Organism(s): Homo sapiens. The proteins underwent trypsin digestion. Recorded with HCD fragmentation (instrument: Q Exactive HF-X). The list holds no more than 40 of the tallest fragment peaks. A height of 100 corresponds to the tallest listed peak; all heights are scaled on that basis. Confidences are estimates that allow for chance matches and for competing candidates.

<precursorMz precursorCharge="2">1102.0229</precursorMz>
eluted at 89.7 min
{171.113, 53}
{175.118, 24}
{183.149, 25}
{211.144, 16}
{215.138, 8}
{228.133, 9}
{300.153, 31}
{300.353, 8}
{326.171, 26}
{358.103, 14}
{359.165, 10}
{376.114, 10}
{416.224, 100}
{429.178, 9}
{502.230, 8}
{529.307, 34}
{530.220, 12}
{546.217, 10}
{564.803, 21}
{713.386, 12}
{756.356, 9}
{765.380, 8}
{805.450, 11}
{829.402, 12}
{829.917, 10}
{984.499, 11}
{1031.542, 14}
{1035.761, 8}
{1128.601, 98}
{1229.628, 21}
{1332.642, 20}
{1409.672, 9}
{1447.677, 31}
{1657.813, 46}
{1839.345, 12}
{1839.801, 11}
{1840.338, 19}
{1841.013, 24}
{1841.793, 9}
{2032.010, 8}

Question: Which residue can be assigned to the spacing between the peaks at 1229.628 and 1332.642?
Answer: The residue mass of cysteine (C) is 103.009, which matches the gap of 103.014.

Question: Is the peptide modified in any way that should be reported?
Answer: None.

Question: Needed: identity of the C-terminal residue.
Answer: Arginine, written R.

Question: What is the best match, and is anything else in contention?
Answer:
  GLEMDPIDCTPPEYILPGSR (0.99)

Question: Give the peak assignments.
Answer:
* 416.224 = y4
* 1128.601 = y10
* 171.113 = b2
* 1657.813 = y15
* 529.307 = y5
* 1447.677 = y13
* 300.153 = b3
* 326.171 = int. DPI
* 183.149 = int. PI-28
* 175.118 = y1
* 564.803 = y10^2
* 1229.628 = y11
* 1332.642 = y12
* 211.144 = int. PI
* 358.103 = int. EMD-18
* 1031.542 = y9
* 530.220 = int. PIDCT
* 829.402 = y15^2
* 713.386 = int. PPEYIL
* 805.450 = y7
* 546.217 = b5
* 376.114 = int. EMD
* 756.356 = b7
* 429.178 = int. PIDC

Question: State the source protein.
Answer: Clustered mitochondria protein homolog (CLUH, O75153), residues 176 to 195.

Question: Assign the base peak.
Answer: m/z 416.224 is identified as y4, representing the last 4 residues (PGSR), charge 1+.

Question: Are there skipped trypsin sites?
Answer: Zero.